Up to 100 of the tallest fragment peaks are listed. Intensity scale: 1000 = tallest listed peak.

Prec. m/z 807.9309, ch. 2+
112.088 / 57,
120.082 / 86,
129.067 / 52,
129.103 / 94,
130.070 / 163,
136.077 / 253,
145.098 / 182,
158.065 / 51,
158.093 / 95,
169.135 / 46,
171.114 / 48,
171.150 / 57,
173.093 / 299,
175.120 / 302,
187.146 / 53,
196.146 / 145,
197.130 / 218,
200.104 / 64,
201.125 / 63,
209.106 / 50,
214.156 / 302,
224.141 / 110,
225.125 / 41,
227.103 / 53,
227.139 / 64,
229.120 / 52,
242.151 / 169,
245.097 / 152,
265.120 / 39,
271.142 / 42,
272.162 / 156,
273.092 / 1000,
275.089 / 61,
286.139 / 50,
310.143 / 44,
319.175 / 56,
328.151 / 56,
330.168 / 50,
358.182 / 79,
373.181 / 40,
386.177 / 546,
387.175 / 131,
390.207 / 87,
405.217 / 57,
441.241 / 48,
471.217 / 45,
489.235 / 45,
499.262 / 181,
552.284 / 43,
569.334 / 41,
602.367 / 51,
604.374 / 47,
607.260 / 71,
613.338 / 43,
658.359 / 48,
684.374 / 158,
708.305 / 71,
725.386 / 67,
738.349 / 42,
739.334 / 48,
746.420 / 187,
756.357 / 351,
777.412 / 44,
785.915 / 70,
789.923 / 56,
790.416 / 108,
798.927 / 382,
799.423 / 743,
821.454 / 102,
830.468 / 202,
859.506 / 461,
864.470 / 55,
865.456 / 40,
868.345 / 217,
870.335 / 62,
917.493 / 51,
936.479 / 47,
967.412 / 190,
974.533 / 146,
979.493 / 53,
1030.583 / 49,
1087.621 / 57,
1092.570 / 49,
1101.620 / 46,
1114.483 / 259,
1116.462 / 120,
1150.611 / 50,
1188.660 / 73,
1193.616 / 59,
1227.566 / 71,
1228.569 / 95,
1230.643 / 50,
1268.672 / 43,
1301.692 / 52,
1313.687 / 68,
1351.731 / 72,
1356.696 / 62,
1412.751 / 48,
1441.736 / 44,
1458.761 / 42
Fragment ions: -
Top candidate: no reliable match

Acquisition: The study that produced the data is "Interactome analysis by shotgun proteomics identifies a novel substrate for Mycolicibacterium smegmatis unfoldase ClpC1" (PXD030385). Sample from Mycolicibacterium smegmatis MC2 155. The sample: strain: MC2155; treatment: anti-FLAG co-immunoprecipitation. Proteolysis: trypsin. Instrument = Q Exactive.